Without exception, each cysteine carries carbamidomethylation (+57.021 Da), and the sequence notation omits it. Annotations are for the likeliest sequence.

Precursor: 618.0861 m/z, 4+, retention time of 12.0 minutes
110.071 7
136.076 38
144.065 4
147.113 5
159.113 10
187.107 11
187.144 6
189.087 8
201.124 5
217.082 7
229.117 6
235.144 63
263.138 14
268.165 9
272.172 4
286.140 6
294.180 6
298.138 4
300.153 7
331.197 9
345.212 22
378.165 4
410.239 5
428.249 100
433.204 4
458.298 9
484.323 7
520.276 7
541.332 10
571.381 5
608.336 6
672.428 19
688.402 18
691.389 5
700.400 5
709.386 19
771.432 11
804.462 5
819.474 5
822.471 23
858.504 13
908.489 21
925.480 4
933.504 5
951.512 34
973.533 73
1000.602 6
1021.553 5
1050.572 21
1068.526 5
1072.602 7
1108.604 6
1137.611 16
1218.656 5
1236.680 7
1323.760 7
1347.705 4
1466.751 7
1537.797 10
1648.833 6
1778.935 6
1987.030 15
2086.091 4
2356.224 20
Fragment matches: 272.17: y2 +PR, 484.32: y4 +LV, 700.40: y6 +TD, 771.43: y7 +A, 908.49: y8 +H, 1108.60: y10 +SI, 1236.68: y11 +Q, 1466.75: y13 +TE, 1537.80: y14 +A, 1778.94: y16 +IQ, 925.48: y17++ +A, 1987.03: y18 +H, 2086.09: y19 +V, 2356.22: y22 +GNV, 691.39: b7, 804.46: b8 +I, 1218.66: y11-H2O, 1347.71: y12-H2O, 1648.83: y15-NH3, 608.34: b12-H2O++, 110.07: imm H
Candidate sequences: {"LGNVVHAIQATEQSIHATDLVPR": "confident"}
PTMs: none; Molecular formula: C107H177N33O34; Bond coverage: 15 of 22; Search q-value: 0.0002; Measured neutral mass: 2468.315 Da

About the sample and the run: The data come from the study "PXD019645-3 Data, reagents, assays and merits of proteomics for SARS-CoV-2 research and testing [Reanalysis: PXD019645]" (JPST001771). Sample details: material: cells. The digestion used trypsin. MS instrument: Orbitrap Fusion Lumos.